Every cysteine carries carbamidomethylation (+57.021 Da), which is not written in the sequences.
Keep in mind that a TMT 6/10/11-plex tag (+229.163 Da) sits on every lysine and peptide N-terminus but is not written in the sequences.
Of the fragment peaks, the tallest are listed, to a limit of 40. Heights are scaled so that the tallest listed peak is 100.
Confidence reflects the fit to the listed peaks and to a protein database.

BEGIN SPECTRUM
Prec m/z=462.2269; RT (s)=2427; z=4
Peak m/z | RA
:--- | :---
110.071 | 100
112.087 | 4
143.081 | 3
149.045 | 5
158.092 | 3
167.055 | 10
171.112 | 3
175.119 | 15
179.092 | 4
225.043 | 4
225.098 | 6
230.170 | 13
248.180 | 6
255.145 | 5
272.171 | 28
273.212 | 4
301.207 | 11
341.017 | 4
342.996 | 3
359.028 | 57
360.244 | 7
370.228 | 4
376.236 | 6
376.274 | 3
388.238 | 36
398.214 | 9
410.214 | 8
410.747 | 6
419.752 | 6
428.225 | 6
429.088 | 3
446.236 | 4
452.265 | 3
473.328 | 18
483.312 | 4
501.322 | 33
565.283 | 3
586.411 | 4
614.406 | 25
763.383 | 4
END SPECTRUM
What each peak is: 110.071 immonium H; 112.087 immonium R-NH3; 158.092 y1-NH3; 175.119 y1; 225.098 int HS; 230.170 tag ion; 255.145 y2-NH3; 272.171 y2; 273.212 a1; 301.207 b1; 360.244 a2; 370.228 b2-H2O; 376.236 b5 2+; 388.238 b2; 410.747 b6-H2O 2+; 419.752 b6 2+; 428.225 y4-H3PO4; 473.328 a3; 483.312 b3-H2O; 501.322 b3; 565.283 y5-H3PO4; 586.411 a4; 614.406 b4; 763.383 y7-H3PO4
Top candidate: ASLLHSM[Oxidation]PTHSS[Phospho]PR
Chance of being right: 0.60
Not ruled out: ASLLHSM[Oxidation]PT[Phospho]HSSPR - 0.20; ASLLHSM[Oxidation]PTHS[Phospho]SPR - 0.10; ASLLHS[Phospho]M[Oxidation]PTHSSPR - 0.10
The peaks do not settle the modification site.
Protein match: CLIP-associating protein 2 (CLASP2, O75122)

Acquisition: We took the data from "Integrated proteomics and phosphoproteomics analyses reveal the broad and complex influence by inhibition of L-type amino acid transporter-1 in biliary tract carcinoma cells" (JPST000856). The analysed material came from Homo sapiens. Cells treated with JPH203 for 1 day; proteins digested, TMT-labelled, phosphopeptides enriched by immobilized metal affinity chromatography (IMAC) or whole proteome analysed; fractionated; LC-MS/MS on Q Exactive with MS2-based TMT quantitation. Sample conditions: strain: KKU-100; material: biliary tract cancer cells; extract: IMAC phosphopeptide enrichment. The digesting enzyme was trypsin. The instrument used was Q Exactive.